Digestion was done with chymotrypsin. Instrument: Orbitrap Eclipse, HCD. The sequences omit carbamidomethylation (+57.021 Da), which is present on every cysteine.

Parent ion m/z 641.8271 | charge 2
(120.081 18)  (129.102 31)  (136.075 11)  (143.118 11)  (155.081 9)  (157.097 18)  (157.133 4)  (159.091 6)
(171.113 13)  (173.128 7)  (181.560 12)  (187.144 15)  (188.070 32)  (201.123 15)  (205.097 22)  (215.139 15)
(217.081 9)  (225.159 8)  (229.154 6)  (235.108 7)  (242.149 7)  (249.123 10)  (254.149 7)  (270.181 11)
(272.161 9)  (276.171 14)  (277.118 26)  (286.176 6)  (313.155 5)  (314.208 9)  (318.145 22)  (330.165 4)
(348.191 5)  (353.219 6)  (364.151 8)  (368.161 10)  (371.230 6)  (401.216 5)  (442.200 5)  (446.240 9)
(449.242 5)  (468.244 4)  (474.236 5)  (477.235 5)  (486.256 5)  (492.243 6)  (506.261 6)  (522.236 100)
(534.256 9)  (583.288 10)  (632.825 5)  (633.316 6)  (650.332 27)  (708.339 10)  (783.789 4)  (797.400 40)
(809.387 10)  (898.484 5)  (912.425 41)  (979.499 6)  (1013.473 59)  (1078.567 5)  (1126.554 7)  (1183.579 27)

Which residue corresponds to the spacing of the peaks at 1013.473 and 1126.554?
Difference 113.081, in line with leucine or isoleucine (L/I) (residue mass 113.084).

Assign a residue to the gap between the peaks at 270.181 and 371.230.
Subtraction gives 101.049, which matches the residue mass of threonine (T) (101.048).

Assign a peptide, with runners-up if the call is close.
  VGLTDFKPGYW (confidence 0.99)

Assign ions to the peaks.
120.081 imm. F | 129.102 a2 | 136.075 imm. Y | 143.118 internal GL-CO | 155.081 internal PG | 157.097 b2 | 159.091 imm. W | 171.113 internal GL | 187.144 internal LT-CO | 205.097 y1 | 215.139 internal LT | 217.081 internal TD | 254.149 internal GLT-H2O | 270.181 b3 | 272.161 internal GLT | 276.171 internal FK | 318.145 internal PGY | 330.165 internal LTD | 353.219 b4-H2O | 364.151 internal TDF | 368.161 y2 | 371.230 b4 | 446.240 internal KPGY | 449.242 b9-H2O++ | 468.244 b5-H2O | 477.235 internal LTDF | 486.256 b5 | 492.243 internal TDFK | 522.236 y4 | 583.288 y10-H2O++ | 632.825 prec-H2O++ | 650.332 y5 | 797.400 y6 | 912.425 y7 | 1013.473 y8 | 1078.567 b10 | 1126.554 y9 | 1183.579 y10

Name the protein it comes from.
Tubulin-folding cofactor B (TBCB, Q99426), residues 182 to 192.